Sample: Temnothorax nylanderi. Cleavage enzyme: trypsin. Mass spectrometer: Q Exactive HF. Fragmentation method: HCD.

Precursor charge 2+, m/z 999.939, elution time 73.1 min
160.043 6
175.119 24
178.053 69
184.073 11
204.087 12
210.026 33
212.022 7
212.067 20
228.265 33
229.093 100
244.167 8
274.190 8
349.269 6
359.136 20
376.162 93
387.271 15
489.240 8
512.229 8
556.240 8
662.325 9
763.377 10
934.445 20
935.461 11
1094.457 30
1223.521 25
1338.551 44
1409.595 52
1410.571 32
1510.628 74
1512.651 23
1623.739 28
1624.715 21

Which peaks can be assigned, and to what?
175.119 y1+, 212.067 b2-NH3+, 229.093 b2+, 274.190 y2+, 359.136 b3-NH3+, 376.162 b3+, 387.271 y3+, 489.240 b4+, 662.325 y5+, 763.377 y6+, 934.445 y8+, 1094.457 y9+, 1223.521 y10+, 1338.551 y11+, 1409.595 y12+, 1510.628 y13+, 1623.739 y14+

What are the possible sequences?
NNFLTADEC(+57.02)GNTC(+57.02)DIVR
Est. probability: 0.99

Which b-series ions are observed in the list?
b2, b3 and b4.